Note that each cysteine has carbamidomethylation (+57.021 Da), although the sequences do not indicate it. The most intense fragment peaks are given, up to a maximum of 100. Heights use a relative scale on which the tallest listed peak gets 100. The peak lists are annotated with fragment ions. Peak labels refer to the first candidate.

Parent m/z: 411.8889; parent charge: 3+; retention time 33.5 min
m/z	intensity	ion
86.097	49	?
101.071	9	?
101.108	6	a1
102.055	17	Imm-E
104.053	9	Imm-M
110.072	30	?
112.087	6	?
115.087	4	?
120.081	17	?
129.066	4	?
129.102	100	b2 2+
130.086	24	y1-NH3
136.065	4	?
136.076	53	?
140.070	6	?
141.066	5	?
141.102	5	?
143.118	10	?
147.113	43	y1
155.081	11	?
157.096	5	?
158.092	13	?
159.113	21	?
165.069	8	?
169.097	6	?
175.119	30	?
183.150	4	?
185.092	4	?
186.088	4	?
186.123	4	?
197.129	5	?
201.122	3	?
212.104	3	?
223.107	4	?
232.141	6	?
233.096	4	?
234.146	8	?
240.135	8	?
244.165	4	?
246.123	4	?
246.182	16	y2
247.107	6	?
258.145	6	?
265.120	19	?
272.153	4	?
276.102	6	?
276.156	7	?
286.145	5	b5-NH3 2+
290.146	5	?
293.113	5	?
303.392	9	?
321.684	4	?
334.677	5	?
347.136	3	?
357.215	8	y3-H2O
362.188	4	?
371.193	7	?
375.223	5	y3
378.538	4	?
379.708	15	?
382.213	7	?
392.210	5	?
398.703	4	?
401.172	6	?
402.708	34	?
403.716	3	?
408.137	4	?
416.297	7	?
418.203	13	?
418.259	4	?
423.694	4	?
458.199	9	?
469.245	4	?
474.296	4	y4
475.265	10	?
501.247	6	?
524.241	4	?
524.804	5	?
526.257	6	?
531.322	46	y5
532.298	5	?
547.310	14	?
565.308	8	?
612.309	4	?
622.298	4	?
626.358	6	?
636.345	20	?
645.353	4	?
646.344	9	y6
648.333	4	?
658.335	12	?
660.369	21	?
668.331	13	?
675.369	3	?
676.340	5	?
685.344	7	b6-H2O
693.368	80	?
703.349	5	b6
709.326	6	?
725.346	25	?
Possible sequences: {"KKMEADGVEVK": "99%"}
Intensity explained: 27%
Bonds covered: 7 of 10
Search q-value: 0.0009
Protein: Protein Red (IK, Q13123)
Species: Homo sapiens
Order not fixed by the main ion series: M3-A5

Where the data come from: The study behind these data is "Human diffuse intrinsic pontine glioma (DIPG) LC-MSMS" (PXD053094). The sample was obtained from Homo sapiens. Recorded for this sample: material: anti-Flag immunoprecipitate from whole-cell lysate; extract: Flag affinity pull-down, SDS-PAGE gel bands. Enzyme used for proteolysis: trypsin. Tandem mass spectra were obtained on Q Exactive HF by means of HCD fragmentation.